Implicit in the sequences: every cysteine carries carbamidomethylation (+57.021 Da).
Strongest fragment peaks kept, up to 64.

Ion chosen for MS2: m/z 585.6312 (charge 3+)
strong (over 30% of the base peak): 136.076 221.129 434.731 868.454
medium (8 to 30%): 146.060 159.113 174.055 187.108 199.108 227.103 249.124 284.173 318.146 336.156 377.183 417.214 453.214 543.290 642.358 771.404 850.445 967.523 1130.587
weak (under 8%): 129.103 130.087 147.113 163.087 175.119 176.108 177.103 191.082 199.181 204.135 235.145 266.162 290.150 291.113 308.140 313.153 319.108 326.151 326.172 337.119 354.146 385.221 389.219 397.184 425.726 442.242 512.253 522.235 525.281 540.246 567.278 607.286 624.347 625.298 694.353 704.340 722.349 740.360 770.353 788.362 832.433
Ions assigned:
- a2+, 221.129
- y8+, 868.454
- y8++, 434.731
- imm. Y, 136.076
- b2+, 249.124
- int SV, 187.108
- int SV-CO, 159.113
- int PE, 227.103
- y6+, 642.358
- b3-H2O+, 318.146
- y5+, 543.290
- int SVW(kyn), 377.183
- y9+, 967.523
- y2+, 284.173
- int VW(kyn)Y, 453.214
- int PE-CO, 199.108
- b4-H2O+, 417.214
- y8-H2O+, 850.445
- y7+, 771.404
- y10+, 1130.587
- b3+, 336.156
- y1-H2O+, 129.103
- y1+, 147.113
- int VW(kyn), 290.150
- y4+, 442.242
- int SVW(kyn)Y, 540.246
- int W(kyn)Y, 354.146
- int VPE, 326.172
- y2-H2O+, 266.162
- b6-H2O+, 770.353
- b5+, 625.298
- y8-H2O++, 425.726
- y3+, 385.221
- y6-H2O+, 624.347
- y1-NH3+, 130.087
- int W(kyn)Y-CO, 326.151
- b6+, 788.362
- b5-H2O+, 607.286
- y5-H2O+, 525.281
- int TGTH, 397.184
Match: TFSVW(kyn)YVPEVTGTHK - 0.90
Mods: oxidation to kynurenine on W5
Intensity explained: 83%
Source protein: Filamin-A (FLNA, P21333)
Observed mass: 1753.872 Da
Stretches of unproven order: T1-F2, V4-W5

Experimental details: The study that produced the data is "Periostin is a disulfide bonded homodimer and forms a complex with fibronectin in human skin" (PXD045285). The biological source of the sample is Homo sapiens. Experimental condition: material: skin; fraction: lower gel band. Proteolysis was carried out with trypsin. The peptide ions were fragmented by HCD; the mass spectrometer was Orbitrap Eclipse.